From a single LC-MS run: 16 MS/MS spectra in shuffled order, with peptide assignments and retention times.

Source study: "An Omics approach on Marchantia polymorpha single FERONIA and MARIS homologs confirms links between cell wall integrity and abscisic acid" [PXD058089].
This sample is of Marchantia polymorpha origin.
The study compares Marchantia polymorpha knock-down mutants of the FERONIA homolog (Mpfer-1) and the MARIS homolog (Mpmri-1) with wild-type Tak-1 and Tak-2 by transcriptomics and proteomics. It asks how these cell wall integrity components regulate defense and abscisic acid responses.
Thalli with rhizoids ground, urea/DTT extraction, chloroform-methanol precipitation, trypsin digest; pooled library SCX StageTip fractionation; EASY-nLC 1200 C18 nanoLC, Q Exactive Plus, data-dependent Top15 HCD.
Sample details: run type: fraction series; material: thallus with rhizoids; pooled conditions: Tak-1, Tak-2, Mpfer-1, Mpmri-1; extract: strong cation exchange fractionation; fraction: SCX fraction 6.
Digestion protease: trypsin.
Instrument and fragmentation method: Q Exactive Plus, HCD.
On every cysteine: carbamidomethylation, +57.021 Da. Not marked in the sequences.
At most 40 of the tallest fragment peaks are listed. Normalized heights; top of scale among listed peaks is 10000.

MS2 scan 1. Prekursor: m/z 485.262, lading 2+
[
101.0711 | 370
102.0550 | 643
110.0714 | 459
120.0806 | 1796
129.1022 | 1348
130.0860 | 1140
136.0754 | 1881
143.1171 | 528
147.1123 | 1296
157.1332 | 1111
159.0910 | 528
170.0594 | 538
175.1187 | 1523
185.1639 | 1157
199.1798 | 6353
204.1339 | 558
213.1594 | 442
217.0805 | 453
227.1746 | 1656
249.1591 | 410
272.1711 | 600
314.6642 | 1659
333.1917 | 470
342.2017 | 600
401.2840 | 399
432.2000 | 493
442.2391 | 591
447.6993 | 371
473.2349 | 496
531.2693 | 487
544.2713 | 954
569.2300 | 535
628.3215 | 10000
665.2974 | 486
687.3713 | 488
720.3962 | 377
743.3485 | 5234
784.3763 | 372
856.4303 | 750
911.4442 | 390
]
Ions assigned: 175.1187 = y1, 272.1711 = y2, 432.2000 = y3, 531.2693 = y4, 628.3215 = y5, 314.6642 = y5(2+), 743.3485 = y6, 856.4303 = y7, 227.1746 = b2, 342.2017 = b3, 199.1798 = a2
Sequences that fit:
- IIDPVCPR (prob. 99%)
Retention time: 47.5 min

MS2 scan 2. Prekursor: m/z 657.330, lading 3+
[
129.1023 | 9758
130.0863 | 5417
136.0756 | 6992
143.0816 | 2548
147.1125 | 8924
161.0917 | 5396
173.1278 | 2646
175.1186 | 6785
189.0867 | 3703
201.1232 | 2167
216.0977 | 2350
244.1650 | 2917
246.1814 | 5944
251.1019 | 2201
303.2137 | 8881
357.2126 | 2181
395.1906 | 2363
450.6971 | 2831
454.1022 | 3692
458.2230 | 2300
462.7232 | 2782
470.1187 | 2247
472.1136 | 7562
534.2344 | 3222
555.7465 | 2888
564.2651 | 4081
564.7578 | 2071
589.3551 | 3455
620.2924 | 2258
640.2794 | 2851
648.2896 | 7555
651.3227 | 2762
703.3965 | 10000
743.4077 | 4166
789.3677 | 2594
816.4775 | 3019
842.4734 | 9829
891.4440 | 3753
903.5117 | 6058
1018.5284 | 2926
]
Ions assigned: 147.1125 = y1, 246.1814 = y2, 589.3551 = y5, 703.3965 = y6, 816.4775 = y7, 903.5117 = y8, 1018.5284 = y9, 891.4440 = y15(2+), 189.0867 = b2, 789.3677 = b7, 395.1906 = b7(2+), 534.2344 = b9(2+), 129.1023 = y1-H2O, 130.0863 = y1-NH3, 357.2126 = y3-H2O, 161.0917 = a2, 651.3227 = prec-H2O(3+), 173.1278 = SI-CO internal, 201.1232 = SI internal, 216.0977 = NT internal, 458.2230 = NTLE internal, 136.0756 = Imm-Y
Sequences that fit:
- TSDKNKDYDSINTLEVK (prob. 99%)
Retention time: 46.9 min

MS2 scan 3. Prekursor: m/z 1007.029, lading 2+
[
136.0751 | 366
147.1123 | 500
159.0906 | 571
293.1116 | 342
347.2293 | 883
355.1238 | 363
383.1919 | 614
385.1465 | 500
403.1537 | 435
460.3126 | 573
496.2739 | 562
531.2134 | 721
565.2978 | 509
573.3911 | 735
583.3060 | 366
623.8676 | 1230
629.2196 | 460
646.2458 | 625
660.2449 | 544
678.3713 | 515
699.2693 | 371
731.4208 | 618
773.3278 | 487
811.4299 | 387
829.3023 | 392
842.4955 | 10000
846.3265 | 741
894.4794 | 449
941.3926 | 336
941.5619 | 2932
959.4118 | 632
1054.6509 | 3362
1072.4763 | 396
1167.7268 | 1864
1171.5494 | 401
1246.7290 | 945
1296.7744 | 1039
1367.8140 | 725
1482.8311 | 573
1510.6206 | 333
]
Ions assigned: 147.1123 = y1, 347.2293 = y3, 460.3126 = y4, 573.3911 = y5, 842.4955 = y8, 941.5619 = y9, 1054.6509 = y10, 1167.7268 = y11, 1296.7744 = y12, 1367.8140 = y13, 1482.8311 = y14, 403.1537 = b3, 531.2134 = b4, 646.2458 = b5, 846.3265 = b7, 959.4118 = b8, 1072.4763 = b9, 1171.5494 = b10, 385.1465 = b3-H2O, 629.2196 = b5-NH3, 699.2693 = b6-H2O, 829.3023 = b7-NH3, 941.3926 = b8-H2O, 383.1919 = PGDI internal, 496.2739 = PGDII internal, 583.3060 = PGDIIS internal, 159.0906 = Imm-W
Sequences that fit:
- WSEQDAEILVPGDIISIK (prob. 99%)
Retention time: 92.7 min

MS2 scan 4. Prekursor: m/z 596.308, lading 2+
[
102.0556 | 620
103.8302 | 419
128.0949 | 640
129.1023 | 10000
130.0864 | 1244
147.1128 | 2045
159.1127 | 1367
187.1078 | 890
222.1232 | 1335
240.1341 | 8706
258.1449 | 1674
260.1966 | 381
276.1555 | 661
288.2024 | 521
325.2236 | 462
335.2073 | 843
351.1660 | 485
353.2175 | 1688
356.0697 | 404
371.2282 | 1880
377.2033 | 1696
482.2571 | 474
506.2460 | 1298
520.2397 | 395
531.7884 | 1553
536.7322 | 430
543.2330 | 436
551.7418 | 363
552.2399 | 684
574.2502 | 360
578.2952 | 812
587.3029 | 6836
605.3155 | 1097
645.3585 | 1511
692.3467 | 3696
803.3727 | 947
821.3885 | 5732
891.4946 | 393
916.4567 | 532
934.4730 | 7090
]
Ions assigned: 147.1128 = y1, 276.1555 = y2, 377.2033 = y3, 506.2460 = y4, 605.3155 = y5, 692.3467 = y6, 821.3885 = y7, 934.4730 = y8, 531.7884 = y9(2+), 258.1449 = b2, 371.2282 = b3, 587.3029 = b5, 916.4567 = b8, 129.1023 = y1-H2O, 130.0864 = y1-NH3, 803.3727 = y7-H2O, 240.1341 = b2-H2O, 353.2175 = b3-H2O, 482.2571 = b4-H2O, 102.0556 = a1, 159.1127 = SV-CO internal, 187.1078 = SV internal
Sequences that fit:
- EKIESVETEK (prob. 99%)
Retention time: 19.5 min

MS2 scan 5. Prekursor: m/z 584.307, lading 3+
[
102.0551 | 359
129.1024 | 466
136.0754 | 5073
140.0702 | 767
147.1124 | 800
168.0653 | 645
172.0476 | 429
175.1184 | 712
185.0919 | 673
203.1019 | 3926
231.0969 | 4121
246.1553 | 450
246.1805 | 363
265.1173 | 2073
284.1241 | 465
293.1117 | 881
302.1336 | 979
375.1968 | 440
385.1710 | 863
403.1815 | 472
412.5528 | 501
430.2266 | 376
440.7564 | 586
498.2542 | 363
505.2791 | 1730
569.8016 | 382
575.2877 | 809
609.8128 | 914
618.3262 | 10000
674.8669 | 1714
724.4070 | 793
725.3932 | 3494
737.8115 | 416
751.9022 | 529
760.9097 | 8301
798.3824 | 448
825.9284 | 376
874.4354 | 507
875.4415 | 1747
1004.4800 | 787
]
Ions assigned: 175.1184 = y1, 724.4070 = y7, 440.7564 = y8(2+), 505.2791 = y9(2+), 569.8016 = y10(2+), 618.3262 = y11(2+), 674.8669 = y12(2+), 725.3932 = y13(2+), 760.9097 = y14(2+), 231.0969 = b2, 302.1336 = b3, 403.1815 = b4, 609.8128 = y11-NH3(2+), 751.9022 = y14-H2O(2+), 284.1241 = b3-H2O, 385.1710 = b4-H2O, 498.2542 = b5-H2O, 203.1019 = a2, 102.0551 = Imm-E
Sequences that fit:
- TEATLPEERPPANLGR (prob. 99%)
Retention time: 54.8 min

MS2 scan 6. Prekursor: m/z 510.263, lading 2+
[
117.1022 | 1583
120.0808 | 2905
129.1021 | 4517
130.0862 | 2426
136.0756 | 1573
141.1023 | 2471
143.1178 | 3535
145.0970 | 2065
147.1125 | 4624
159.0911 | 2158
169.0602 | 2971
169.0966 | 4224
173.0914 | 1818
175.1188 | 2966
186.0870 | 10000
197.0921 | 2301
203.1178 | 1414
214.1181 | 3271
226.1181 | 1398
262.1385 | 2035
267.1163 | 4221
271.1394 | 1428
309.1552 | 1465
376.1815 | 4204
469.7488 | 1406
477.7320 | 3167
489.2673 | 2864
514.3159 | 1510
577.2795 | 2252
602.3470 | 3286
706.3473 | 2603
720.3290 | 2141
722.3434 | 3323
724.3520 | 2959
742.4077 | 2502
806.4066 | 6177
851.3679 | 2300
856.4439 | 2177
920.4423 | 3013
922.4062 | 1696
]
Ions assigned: 147.1125 = y1, 262.1385 = y2, 376.1815 = y3, 489.2673 = y4, 602.3470 = y5, 806.4066 = y7, 920.4423 = y8, 214.1181 = b2, 271.1394 = b3, 129.1021 = y1-H2O, 130.0862 = y1-NH3, 742.4077 = y7-CH4SO, 197.0921 = b2-NH3
Sequences that fit:
- VNGM[Oxidation]LLNDK (prob. 99%)
Retention time: 44.1 min

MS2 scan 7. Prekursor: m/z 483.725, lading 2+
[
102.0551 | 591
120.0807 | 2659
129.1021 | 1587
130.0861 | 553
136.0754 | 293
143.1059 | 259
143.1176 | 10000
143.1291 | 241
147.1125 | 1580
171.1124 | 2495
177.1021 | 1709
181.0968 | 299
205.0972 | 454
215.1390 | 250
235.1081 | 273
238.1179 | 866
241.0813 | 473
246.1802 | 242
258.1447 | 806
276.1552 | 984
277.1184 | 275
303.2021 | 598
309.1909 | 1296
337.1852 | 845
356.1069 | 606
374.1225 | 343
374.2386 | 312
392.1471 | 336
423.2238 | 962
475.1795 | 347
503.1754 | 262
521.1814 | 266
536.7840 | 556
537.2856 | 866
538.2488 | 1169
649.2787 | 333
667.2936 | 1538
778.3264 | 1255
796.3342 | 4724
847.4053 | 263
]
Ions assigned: 147.1125 = y1, 276.1552 = y2, 423.2238 = y3, 538.2488 = y4, 667.2936 = y5, 796.3342 = y6, 171.1124 = b2, 129.1021 = y1-H2O, 130.0861 = y1-NH3, 258.1447 = y2-H2O, 649.2787 = y5-H2O, 778.3264 = y6-H2O, 143.1176 = a2, 277.1184 = FE internal, 392.1471 = EDF internal, 102.0551 = Imm-E, 120.0807 = Imm-F
Sequences that fit:
- GLEEDFEK (prob. 99%)
Retention time: 48.0 min

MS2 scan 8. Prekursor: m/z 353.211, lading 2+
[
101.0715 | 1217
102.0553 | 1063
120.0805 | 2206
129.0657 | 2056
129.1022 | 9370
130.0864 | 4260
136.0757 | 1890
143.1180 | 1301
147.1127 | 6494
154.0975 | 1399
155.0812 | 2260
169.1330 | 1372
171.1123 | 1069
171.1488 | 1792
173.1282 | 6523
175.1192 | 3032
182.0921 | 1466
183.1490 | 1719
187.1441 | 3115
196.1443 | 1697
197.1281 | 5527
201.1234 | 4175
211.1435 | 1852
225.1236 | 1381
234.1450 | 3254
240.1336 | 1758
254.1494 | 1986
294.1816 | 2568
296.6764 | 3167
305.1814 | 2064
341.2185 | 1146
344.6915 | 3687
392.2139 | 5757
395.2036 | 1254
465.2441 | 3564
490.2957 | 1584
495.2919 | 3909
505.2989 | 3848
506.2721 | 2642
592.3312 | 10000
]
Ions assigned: 147.1127 = y1, 234.1450 = y2, 305.1814 = y3, 392.2139 = y4, 505.2989 = y5, 592.3312 = y6, 201.1234 = b2, 129.1022 = y1-H2O, 130.0864 = y1-NH3, 173.1282 = a2
Sequences that fit:
- LSISASK (prob. 99%)
Retention time: 23.7 min

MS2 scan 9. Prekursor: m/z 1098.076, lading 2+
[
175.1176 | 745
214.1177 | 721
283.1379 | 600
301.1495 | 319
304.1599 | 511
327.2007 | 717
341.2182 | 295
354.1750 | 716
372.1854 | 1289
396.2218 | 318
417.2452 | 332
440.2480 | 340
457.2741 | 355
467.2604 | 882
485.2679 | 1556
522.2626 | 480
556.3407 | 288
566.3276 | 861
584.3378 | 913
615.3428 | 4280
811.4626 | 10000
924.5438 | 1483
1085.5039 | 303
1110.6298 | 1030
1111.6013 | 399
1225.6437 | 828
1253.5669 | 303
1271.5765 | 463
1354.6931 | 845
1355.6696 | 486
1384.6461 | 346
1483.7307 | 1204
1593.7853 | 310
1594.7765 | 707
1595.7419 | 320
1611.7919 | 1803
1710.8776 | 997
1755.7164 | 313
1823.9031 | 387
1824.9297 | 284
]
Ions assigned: 175.1176 = y1, 304.1599 = y2, 417.2452 = y3, 615.3428 = y5, 811.4626 = y7, 924.5438 = y8, 1110.6298 = y9, 1225.6437 = y10, 1354.6931 = y11, 1483.7307 = y12, 1611.7919 = y13, 1710.8776 = y14, 301.1495 = b4, 372.1854 = b5, 485.2679 = b6, 584.3378 = b7, 1085.5039 = b11, 1271.5765 = b12, 1593.7853 = y13-H2O, 1594.7765 = y13-NH3, 283.1379 = b4-H2O, 354.1750 = b5-H2O, 467.2604 = b6-H2O, 566.3276 = b7-H2O, 1253.5669 = b12-H2O, 457.2741 = a6, 556.3407 = a7, 341.2182 = LVQ internal
Sequences that fit:
- GATAALVQEEDWIPVPTIER (prob. 99%)
Retention time: 91.0 min

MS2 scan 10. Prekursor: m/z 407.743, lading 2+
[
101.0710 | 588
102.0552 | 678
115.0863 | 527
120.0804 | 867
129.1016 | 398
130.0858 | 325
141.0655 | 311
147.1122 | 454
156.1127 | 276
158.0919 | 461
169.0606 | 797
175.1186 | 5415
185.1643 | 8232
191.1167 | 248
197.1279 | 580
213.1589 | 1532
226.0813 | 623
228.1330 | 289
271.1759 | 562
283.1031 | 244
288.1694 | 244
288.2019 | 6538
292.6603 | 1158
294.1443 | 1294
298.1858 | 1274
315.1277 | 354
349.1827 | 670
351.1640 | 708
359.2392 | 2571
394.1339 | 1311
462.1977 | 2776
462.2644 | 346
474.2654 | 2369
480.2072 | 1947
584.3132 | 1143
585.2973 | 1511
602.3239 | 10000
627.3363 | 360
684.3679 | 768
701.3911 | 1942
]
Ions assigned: 175.1186 = y1, 288.2019 = y2, 359.2392 = y3, 474.2654 = y4, 602.3239 = y5, 701.3911 = y6, 213.1589 = b2, 158.0919 = y1-NH3, 271.1759 = y2-NH3, 584.3132 = y5-H2O, 585.2973 = y5-NH3, 292.6603 = y5-H2O(2+), 684.3679 = y6-NH3, 185.1643 = a2, 228.1330 = VQ internal, 315.1277 = QDA internal, 101.0710 = Imm-Q
Sequences that fit:
- LVQDAIR (prob. 99%)
Retention time: 30.9 min

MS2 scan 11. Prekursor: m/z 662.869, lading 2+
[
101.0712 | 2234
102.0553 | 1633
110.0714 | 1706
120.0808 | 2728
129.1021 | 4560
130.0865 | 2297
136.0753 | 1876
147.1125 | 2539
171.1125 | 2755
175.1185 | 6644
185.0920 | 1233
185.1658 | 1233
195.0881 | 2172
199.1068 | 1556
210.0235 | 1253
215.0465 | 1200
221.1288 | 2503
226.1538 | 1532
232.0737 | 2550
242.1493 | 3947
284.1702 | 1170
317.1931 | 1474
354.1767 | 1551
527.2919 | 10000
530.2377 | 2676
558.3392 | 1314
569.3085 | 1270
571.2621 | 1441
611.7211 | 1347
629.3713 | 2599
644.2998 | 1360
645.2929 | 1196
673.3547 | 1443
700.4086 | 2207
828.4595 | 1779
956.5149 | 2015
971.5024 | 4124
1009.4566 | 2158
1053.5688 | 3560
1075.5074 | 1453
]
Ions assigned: 175.1185 = y1, 558.3392 = y6, 629.3713 = y7, 700.4086 = y8, 828.4595 = y9, 1053.5688 = y12, 527.2919 = y12(2+), 171.1125 = b2, 569.3085 = y13-NH3(2+), 242.1493 = GAI internal, 354.1767 = PGAQ internal, 101.0712 = Imm-Q
Sequences that fit:
- IGTPGAQAAAAGAIR (prob. 99%)
Retention time: 50.2 min

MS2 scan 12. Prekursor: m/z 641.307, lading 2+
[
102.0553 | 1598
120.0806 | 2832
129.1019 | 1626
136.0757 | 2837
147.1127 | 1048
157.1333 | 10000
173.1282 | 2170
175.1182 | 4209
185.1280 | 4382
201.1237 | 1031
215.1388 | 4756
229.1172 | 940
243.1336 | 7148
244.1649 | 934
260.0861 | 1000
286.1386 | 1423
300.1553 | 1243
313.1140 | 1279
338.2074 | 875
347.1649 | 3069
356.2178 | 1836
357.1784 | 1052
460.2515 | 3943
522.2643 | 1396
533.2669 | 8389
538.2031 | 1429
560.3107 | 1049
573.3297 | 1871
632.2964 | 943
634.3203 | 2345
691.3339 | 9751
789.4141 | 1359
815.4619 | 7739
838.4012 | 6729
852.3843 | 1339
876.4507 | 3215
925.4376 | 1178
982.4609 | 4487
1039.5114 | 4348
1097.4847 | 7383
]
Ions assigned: 175.1182 = y1, 533.2669 = y5, 634.3203 = y6, 691.3339 = y7, 838.4012 = y8, 925.4376 = y9, 982.4609 = y10, 1097.4847 = y11, 185.1280 = b2, 300.1553 = b3, 357.1784 = b4, 157.1333 = a2, 632.2964 = prec-H2O(2+), 201.1237 = LD-CO internal, 229.1172 = LD internal, 260.0861 = DGS internal, 286.1386 = LDG internal, 120.0806 = Imm-F
Sequences that fit:
- ALDGSFGTPSSSR (prob. 99%)
Retention time: 44.9 min

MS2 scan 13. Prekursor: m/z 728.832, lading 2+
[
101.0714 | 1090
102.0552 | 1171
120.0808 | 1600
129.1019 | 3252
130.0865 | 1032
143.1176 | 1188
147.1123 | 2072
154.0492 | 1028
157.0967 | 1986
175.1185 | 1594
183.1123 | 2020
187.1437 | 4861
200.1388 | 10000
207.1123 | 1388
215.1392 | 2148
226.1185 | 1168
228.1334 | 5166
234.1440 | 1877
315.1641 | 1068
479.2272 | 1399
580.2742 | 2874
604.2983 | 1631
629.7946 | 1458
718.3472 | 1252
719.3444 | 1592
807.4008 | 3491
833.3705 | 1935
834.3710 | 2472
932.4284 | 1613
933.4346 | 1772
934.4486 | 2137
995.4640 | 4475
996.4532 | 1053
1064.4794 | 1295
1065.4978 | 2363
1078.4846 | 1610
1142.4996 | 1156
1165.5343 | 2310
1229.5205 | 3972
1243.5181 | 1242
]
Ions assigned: 147.1123 = y1, 234.1440 = y2, 479.2272 = y4, 580.2742 = y5, 807.4008 = y7, 995.4640 = y9, 1142.4996 = y10, 1229.5205 = y11, 228.1334 = b2, 315.1641 = b3, 129.1019 = y1-H2O, 130.0865 = y1-NH3, 1165.5343 = y11-CH4SO, 200.1388 = a2, 187.1437 = LT-CO internal, 215.1392 = LT internal
Sequences that fit:
- NLSM[Oxidation]GMNLTNMSK (prob. 99%)
Retention time: 62.1 min

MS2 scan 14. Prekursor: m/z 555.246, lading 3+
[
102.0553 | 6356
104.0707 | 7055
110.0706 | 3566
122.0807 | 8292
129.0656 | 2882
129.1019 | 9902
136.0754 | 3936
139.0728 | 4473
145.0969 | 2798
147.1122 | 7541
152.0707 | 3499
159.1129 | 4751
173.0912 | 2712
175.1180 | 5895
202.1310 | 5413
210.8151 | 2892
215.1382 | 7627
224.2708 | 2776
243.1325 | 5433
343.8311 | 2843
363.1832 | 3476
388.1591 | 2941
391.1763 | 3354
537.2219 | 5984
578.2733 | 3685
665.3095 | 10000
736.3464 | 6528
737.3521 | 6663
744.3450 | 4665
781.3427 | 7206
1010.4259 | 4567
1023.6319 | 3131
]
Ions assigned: 147.1122 = y1, 363.1832 = y3, 578.2733 = y5, 665.3095 = y6, 736.3464 = y7, 243.1325 = b2, 781.3427 = b7, 391.1763 = b7(2+), 129.1019 = y1-H2O, 173.0912 = y3-H2O(2+), 215.1382 = a2, 102.0553 = Imm-E, 110.0706 = Imm-H
Sequences that fit:
- IETHDANM[Oxidation]ASTNSEK (prob. 99%)
Retention time: 12.1 min

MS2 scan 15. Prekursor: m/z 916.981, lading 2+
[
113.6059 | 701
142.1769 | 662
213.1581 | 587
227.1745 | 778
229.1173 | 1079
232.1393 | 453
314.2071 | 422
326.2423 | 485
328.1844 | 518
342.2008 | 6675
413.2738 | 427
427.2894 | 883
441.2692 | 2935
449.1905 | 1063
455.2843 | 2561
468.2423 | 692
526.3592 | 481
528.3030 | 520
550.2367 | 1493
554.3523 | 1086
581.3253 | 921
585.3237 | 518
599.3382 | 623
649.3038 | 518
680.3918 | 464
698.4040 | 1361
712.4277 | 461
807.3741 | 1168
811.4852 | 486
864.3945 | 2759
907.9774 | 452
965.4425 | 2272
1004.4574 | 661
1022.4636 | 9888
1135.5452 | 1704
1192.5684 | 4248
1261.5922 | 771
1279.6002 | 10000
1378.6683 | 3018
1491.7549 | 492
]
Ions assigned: 232.1393 = y2, 449.1905 = y4, 550.2367 = y5, 649.3038 = y6, 807.3741 = y8, 864.3945 = y9, 965.4425 = y10, 1022.4636 = y11, 1135.5452 = y12, 1192.5684 = y13, 1279.6002 = y14, 1378.6683 = y15, 1491.7549 = y16, 229.1173 = b2, 342.2008 = b3, 455.2843 = b4, 554.3523 = b5, 698.4040 = b7, 811.4852 = b8, 1004.4574 = y11-H2O, 1261.5922 = y14-H2O, 680.3918 = b7-H2O, 314.2071 = a3, 427.2894 = a4, 526.3592 = a5, 907.9774 = prec-H2O(2+), 213.1581 = LV internal, 227.1745 = IL internal, 326.2423 = ILV internal, 413.2738 = ILVS internal, 441.2692 = DILV internal
Sequences that fit:
- IDILVSGIGTGGTVTGCGR (prob. 99%)
Retention time: 81.4 min

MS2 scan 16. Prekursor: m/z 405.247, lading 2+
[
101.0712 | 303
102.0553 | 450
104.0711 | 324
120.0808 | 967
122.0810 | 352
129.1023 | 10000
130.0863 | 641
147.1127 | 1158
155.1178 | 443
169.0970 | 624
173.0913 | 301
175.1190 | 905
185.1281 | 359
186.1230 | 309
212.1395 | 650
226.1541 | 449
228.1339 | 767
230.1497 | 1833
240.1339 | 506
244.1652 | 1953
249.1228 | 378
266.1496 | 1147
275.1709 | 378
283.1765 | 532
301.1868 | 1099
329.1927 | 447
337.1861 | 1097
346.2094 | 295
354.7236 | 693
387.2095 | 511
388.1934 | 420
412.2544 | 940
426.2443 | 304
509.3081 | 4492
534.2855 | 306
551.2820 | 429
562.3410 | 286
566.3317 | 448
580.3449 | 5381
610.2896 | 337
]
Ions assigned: 147.1127 = y1, 244.1652 = y2, 412.2544 = y4, 509.3081 = y5, 580.3449 = y6, 354.7236 = y7(2+), 230.1497 = b2, 301.1868 = b3, 566.3317 = b6, 129.1023 = y1-H2O, 130.0863 = y1-NH3, 226.1541 = y2-H2O, 346.2094 = y7-NH3(2+), 212.1395 = b2-H2O, 283.1765 = b3-H2O, 169.0970 = AP internal, 266.1496 = APP internal, 337.1861 = APPA internal
Sequences that fit:
- TKAPPAPK (prob. 99%)
Retention time: 5.9 min